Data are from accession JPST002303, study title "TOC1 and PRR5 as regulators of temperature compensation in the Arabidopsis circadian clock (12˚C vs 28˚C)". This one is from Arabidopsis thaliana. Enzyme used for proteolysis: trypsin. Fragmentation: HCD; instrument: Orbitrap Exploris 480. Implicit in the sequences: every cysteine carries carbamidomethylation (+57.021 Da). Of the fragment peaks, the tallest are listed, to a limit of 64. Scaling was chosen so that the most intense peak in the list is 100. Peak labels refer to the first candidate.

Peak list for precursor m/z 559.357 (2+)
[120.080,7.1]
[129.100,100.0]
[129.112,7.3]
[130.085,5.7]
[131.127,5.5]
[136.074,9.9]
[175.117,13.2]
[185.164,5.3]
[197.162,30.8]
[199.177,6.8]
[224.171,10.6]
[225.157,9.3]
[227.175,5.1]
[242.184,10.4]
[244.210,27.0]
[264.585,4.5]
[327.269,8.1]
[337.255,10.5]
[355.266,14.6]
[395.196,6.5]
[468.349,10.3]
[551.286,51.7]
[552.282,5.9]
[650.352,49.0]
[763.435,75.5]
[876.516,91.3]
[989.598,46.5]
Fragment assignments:
- y1 +R, 175.117
- y3 +GY, 395.196
- y5 +GV, 551.286
- y6 +V, 650.352
- y7 +L, 763.435
- y8 +I, 876.516
- y9 +L, 989.598
- b2 +KL, 242.184
- b3 +I, 355.266
- b4 +L, 468.349
- b2-H2O, 224.171
- b2-NH3, 225.157
- b3-H2O, 337.255
- a3, 327.269
- internal LI-CO, 199.177
- internal LI, 227.175
- immonium R, 129.112
- immonium Y, 136.074
Best hit: KLILVGVGYR
Certainty: very strong, 99%
Also possible: none close
Calculated mass: 1116.7019 Da
Share of listed intensity explained: 69%
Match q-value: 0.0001
Neutral mass: 1116.699 Da
Order not shown by the fragments: G6-V7, G8-Y9